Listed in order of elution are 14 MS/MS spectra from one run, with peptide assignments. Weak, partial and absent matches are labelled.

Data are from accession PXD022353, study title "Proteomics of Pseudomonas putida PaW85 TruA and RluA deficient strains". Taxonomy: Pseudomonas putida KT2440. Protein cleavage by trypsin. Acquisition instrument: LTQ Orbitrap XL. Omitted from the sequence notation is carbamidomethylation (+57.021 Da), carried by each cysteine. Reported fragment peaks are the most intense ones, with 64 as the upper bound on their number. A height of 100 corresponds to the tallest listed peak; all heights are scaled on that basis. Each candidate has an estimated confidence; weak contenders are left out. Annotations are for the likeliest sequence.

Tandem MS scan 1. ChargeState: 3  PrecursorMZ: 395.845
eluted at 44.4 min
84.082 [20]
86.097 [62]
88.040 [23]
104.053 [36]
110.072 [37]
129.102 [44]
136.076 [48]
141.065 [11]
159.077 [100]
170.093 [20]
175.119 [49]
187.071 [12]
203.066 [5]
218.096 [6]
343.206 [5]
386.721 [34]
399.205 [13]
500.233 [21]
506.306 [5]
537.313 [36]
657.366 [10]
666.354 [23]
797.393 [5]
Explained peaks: 84.08 -> immonium K-NH3 | 88.04 -> a1 | 104.05 -> immonium M | 129.10 -> y1-H2O | 136.08 -> immonium Y | 159.08 -> a2 | 187.07 -> b2 | 203.07 -> internal SD | 399.21 -> y6(2+) | 500.23 -> y8(2+) | 537.31 -> y4 | 666.35 -> y5 | 797.39 -> y6
Candidate: DASDMEYARK (0.90)
Mods: none
Theoretical neutral mass: 1184.5132 Da
Cleavages seen: 4 of 9

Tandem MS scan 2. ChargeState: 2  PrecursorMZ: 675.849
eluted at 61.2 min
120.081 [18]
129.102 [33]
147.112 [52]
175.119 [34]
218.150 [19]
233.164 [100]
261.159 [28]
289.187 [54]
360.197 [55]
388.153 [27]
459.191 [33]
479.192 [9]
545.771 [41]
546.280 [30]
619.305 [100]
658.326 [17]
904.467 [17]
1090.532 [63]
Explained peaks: 120.08 -> immonium F | 129.10 -> y1-H2O | 147.11 -> y1 | 218.15 -> y2 | 233.16 -> a2 | 261.16 -> b2 | 289.19 -> y3 | 545.77 -> y11(2+) | 546.28 -> y6 | 619.31 -> y12(2+) | 904.47 -> y9 | 1090.53 -> y11
Candidate: IFGETKEAADAAK (0.99)
Mods: none
Theoretical neutral mass: 1349.6827 Da
Cleavages seen: 7 of 12

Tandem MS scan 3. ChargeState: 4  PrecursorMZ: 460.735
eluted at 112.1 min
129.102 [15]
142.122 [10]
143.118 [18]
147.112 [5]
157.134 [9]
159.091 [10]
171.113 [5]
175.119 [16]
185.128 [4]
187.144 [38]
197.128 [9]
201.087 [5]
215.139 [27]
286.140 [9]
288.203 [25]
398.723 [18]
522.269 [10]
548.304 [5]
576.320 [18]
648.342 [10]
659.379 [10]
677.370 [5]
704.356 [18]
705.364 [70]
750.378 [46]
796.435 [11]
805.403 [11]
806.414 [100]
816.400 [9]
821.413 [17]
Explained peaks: 129.10 -> y1-H2O | 147.11 -> y1 | 157.13 -> a2 | 159.09 -> immonium W | 185.13 -> b2 | 398.72 -> y6(2+) | 548.30 -> y8(2+) | 648.34 -> y10(2+) | 659.38 -> y5 | 796.44 -> y6
Candidate: LAEACAEWLHEQVRK (0.90)
Mods: only the fixed ones
Theoretical neutral mass: 1838.9098 Da
Cleavages seen: 6 of 14

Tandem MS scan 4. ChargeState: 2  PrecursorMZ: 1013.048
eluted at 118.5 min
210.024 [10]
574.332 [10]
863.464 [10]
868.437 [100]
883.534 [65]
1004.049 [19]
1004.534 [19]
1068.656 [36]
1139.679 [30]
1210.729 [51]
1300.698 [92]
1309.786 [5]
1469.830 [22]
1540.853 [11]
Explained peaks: 574.33 -> y6 | 863.46 -> y18(2+) | 883.53 -> y9 | 1004.05 -> p-H2O(2+) | 1004.53 -> p-NH3(2+) | 1068.66 -> y11 | 1139.68 -> y12 | 1210.73 -> y13 | 1309.79 -> y14 | 1469.83 -> y15 | 1540.85 -> y16
Candidate: EAVNAACVAAGKPLVSGAAIR (0.90)
Mods: only the fixed ones
Theoretical neutral mass: 2024.0837 Da
Cleavages seen: 9 of 20

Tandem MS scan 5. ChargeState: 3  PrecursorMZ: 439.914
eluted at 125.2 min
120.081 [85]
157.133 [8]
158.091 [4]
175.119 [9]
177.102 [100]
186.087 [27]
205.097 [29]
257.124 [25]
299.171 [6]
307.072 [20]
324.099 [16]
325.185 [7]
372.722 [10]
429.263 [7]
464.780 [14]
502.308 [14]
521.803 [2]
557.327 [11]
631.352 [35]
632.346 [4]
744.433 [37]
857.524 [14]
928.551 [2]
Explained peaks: 120.08 -> immonium F | 158.09 -> y1-NH3 | 175.12 -> y1 | 177.10 -> a2 | 186.09 -> internal AN | 205.10 -> b2 | 257.12 -> internal ANA | 299.17 -> internal NAL | 372.72 -> y6(2+) | 429.26 -> y7(2+) | 464.78 -> y8(2+) | 502.31 -> y4 | 521.80 -> y9(2+) | 557.33 -> y10(2+) | 631.35 -> y5 | 744.43 -> y6 | 857.52 -> y7 | 928.55 -> y8
Candidate: GFANALIEQAKR (0.99)
Mods: none
Theoretical neutral mass: 1316.7201 Da
Cleavages seen: 8 of 11

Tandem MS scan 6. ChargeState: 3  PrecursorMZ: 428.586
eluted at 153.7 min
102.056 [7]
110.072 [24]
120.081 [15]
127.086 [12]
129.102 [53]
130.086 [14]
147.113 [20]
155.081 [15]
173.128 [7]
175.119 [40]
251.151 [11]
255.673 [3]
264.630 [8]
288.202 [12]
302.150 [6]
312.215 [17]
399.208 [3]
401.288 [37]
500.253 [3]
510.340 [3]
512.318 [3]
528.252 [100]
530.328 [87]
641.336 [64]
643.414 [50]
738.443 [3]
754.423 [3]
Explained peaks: 102.06 -> immonium E | 175.12 -> y1 | 264.63 -> b4(2+) | 288.20 -> y2 | 399.21 -> b3 | 401.29 -> y3 | 500.25 -> a4 | 512.32 -> y4-H2O | 528.25 -> b4 | 530.33 -> y4 | 641.34 -> b5 | 643.41 -> y5 | 754.42 -> b6
Candidate: NRQELLELLR (0.99)
Mods: none
Theoretical neutral mass: 1282.7357 Da
Cleavages seen: 7 of 9

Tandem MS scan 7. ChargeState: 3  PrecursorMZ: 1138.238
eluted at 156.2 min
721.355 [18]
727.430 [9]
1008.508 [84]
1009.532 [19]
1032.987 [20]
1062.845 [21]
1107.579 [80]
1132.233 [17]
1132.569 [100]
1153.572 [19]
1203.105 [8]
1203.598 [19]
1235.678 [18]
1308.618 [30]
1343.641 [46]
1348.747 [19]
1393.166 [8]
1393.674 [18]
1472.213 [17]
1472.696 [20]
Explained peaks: 721.36 -> y6 | 727.43 -> b7 | 1008.51 -> y9 | 1032.99 -> b20(2+) | 1107.58 -> y10 | 1132.23 -> p-H2O(3+) | 1132.57 -> p-NH3(3+) | 1153.57 -> b22(2+) | 1203.11 -> b23(2+) | 1203.60 -> b23(2+) isotope | 1235.68 -> y11 | 1343.64 -> y25(2+) | 1348.75 -> y12 | 1393.17 -> y26(2+) | 1393.67 -> y26(2+) isotope | 1472.21 -> y28(2+)
Candidate: KVLESAVANAEHNEGADVDDLKVSTVFVNEGR (0.90)
Mods: none
Theoretical neutral mass: 3411.6906 Da
Cleavages seen: 8 of 31

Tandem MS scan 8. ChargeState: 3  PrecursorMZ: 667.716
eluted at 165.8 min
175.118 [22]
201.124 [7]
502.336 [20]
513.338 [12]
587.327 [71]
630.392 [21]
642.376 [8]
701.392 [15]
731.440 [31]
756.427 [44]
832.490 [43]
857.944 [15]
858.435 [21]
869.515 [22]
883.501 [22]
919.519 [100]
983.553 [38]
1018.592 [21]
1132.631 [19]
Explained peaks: 175.12 -> y1 | 201.12 -> internal SL | 502.34 -> y4 | 513.34 -> b5 | 630.39 -> y5 | 642.38 -> b6 | 731.44 -> y6 | 756.43 -> b7 | 832.49 -> y7 | 869.52 -> b8 | 919.52 -> y8 | 983.55 -> b9 | 1018.59 -> y9 | 1132.63 -> y10
Candidate: KASLIENINVSTTQTLLR (0.99)
Mods: none
Theoretical neutral mass: 2000.1266 Da
Cleavages seen: 11 of 17

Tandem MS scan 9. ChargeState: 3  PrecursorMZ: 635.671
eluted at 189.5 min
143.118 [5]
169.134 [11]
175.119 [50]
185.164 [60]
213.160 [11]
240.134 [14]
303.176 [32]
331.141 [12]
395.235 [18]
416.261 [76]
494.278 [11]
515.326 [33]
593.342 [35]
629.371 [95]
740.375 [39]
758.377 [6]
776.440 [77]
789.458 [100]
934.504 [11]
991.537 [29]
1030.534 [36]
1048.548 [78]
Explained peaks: 175.12 -> y1 | 185.16 -> internal VL-CO | 213.16 -> internal VL | 303.18 -> y2 | 331.14 -> internal GIC | 416.26 -> y3 | 515.33 -> y4 | 629.37 -> y5 | 740.38 -> b8-H2O | 758.38 -> b8 | 776.44 -> y6 | 934.50 -> y8 | 991.54 -> y9 | 1030.53 -> y10-H2O | 1048.55 -> y10
Candidate: VGICGLGTVGGGTFNVLQR (0.99)
Mods: only the fixed ones
Theoretical neutral mass: 1903.9938 Da
Cleavages seen: 10 of 18

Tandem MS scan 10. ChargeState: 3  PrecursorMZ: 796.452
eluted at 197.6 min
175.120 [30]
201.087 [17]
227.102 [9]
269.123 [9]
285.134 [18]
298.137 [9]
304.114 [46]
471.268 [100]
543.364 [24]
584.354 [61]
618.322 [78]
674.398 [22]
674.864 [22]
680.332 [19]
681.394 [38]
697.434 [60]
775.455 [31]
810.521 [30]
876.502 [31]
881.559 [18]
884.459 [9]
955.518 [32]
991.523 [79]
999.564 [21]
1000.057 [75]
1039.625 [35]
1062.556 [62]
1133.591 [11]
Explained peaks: 175.12 -> y1 | 471.27 -> y5 | 584.35 -> y6 | 681.39 -> b7 | 697.43 -> y7 | 810.52 -> y8 | 881.56 -> y9 | 1039.63 -> y11
Candidate: LPAGTQLPAGSNQLSAALLLPAGAR (0.90)
Mods: none
Theoretical neutral mass: 2386.3332 Da
Cleavages seen: 8 of 24

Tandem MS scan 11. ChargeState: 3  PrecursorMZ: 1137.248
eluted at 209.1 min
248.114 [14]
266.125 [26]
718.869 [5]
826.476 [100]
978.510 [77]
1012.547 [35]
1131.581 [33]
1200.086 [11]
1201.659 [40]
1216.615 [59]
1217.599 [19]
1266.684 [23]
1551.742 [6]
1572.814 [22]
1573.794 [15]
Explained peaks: 248.11 -> b3-H2O | 266.13 -> b3 | 718.87 -> y12(2+) | 826.48 -> y7 | 978.51 -> b10 | 1012.55 -> y8 | 1131.58 -> p-NH3(3+) | 1216.62 -> y22(2+) | 1551.74 -> y13 | 1572.81 -> y29(2+)
Candidate: HGAPLQGAFVPVSENGALLDTDAHWPLQLAER (0.60)

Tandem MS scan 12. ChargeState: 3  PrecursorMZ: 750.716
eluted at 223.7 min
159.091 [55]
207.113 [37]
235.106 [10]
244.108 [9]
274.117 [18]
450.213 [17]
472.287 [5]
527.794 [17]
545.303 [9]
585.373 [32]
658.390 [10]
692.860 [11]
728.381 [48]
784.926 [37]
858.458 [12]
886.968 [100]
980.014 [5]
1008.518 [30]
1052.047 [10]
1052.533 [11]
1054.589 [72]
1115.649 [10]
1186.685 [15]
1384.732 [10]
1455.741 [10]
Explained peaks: 159.09 -> immonium W | 207.11 -> a2 | 235.11 -> b2 | 244.11 -> internal GW | 274.12 -> b3-H2O | 472.29 -> y4 | 527.79 -> y9(2+) | 585.37 -> y5 | 692.86 -> y12(2+) | 728.38 -> y13(2+) | 784.93 -> y14(2+) | 858.46 -> y15(2+) | 886.97 -> y16(2+) | 980.01 -> y17(2+) | 1008.52 -> y18(2+) | 1052.05 -> y19(2+) | 1054.59 -> y9 | 1384.73 -> y12 | 1455.74 -> y13
Candidate: FSGWGFIAGSWPKEDLPLSR (0.99)
Mods: none
Theoretical neutral mass: 2249.1269 Da
Cleavages seen: 11 of 19

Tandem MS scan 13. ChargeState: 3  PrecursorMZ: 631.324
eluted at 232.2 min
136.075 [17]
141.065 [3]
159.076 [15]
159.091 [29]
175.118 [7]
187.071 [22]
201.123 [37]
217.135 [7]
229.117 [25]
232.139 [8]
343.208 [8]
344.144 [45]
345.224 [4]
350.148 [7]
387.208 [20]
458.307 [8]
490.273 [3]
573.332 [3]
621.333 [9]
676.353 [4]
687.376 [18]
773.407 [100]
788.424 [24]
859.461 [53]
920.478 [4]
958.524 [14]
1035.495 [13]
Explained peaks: 136.08 -> immonium Y | 159.08 -> a2 | 159.09 -> immonium W | 175.12 -> y1 | 187.07 -> b2 | 232.14 -> y2 | 345.22 -> y3 | 350.15 -> internal YW | 458.31 -> y4 | 573.33 -> y5 | 687.38 -> y6 | 788.42 -> y7 | 859.46 -> y8 | 958.52 -> y9
Candidate: GEEGLVYWVATNDLIGR (0.99)
Mods: none
Theoretical neutral mass: 1890.9476 Da
Cleavages seen: 10 of 16
Apparently also in the isolation window: DLDFPWFPAR [z=2] - 229.12 -> b2 | 343.21 -> y3 | 344.14 -> b3 | 490.27 -> y4 | 676.35 -> y5 | 773.41 -> y6 | 920.48 -> y7 | 1035.50 -> y8

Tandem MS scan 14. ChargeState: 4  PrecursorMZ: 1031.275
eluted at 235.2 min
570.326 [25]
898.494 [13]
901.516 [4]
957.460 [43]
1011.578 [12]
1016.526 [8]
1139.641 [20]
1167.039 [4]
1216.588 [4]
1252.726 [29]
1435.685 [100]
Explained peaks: 570.33 -> b10(2+) | 898.49 -> b8 | 901.52 -> y8 | 957.46 -> y27(3+) | 1011.58 -> b9 | 1016.53 -> y9 | 1139.64 -> b10 | 1252.73 -> b11 | 1435.69 -> y27(2+)
Candidate: LQQKVEATLQIPGGEVVANAEHEDMYAAIDALADKLDR (0.60)